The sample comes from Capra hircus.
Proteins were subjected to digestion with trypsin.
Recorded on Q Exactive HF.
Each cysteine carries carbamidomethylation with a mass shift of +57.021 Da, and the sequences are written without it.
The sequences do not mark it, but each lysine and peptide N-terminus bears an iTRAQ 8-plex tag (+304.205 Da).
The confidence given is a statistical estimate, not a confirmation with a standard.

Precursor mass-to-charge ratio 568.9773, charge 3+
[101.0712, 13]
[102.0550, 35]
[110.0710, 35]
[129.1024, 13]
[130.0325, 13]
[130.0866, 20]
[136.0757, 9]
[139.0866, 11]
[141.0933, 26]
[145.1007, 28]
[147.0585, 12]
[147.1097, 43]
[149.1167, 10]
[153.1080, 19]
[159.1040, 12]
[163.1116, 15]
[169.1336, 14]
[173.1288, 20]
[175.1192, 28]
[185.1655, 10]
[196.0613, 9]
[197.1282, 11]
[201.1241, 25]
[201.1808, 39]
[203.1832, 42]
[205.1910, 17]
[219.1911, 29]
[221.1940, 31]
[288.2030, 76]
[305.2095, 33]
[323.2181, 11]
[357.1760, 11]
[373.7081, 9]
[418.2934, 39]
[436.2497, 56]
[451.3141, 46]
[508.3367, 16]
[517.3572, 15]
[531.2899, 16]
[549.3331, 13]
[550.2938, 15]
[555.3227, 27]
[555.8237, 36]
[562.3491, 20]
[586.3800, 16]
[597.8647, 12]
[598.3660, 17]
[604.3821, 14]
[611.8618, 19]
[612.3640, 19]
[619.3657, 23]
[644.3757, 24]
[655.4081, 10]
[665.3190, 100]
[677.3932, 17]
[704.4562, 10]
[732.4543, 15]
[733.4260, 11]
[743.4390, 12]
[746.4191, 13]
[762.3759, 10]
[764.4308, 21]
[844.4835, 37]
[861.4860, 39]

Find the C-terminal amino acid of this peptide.
R = arginine.

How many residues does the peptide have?
A total of 13 residues.

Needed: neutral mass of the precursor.
1703.910 Da, i.e. (m/z − 1.00728) × 3.

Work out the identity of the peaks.
- y_1 +R, 175.1192
- y_2 +I, 288.2030
- y_4 +QD, 531.2899
- y_5 +I, 644.3757
- y_6 +V, 743.4390
- y_7 +T, 844.4835
- b_1 +M, 436.2497
- b_3 +GG, 550.2938
- b_4 +D, 665.3190
- b_5 +P, 762.3759
- internal-IQD, 357.1760
- Imm-Q, 101.0712
- tag ion, 305.2095

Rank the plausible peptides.
1. MGGDPVTVIQDIR - 99%

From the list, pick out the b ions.
b1, b3, b4 and b5.

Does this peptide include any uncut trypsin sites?
Zero.